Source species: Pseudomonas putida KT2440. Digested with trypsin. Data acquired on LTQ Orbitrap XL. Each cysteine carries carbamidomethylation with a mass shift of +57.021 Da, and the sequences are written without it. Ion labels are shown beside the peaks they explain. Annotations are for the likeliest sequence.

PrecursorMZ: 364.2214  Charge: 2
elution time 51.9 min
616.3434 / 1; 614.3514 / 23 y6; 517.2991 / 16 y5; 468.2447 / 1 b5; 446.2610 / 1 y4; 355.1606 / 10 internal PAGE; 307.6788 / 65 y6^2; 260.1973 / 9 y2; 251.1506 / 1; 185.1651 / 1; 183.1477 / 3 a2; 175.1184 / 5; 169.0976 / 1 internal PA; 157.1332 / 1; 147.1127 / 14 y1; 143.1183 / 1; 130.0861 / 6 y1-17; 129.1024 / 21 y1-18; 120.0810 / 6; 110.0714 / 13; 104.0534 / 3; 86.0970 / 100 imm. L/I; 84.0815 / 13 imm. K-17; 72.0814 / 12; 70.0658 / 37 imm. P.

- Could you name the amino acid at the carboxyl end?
  The residue is lysine (K).

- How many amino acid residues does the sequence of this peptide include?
  Number of residues: 7.

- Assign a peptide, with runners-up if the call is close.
  LPAGELK
Match confidence: high
Close rivals: none in contention

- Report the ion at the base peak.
  The signal at m/z 86.0970 corresponds to imm. L/I, namely the immonium ion of leucine or isoleucine.

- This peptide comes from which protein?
  Dihydroorotase-like protein (pyrC', Q88D29), residues 364 to 370; it is shared, with other genes numbering 25.

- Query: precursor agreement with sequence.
  The calculated value is m/z 364.2211, and the resulting error is +0.9 ppm.

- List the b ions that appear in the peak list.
  b5.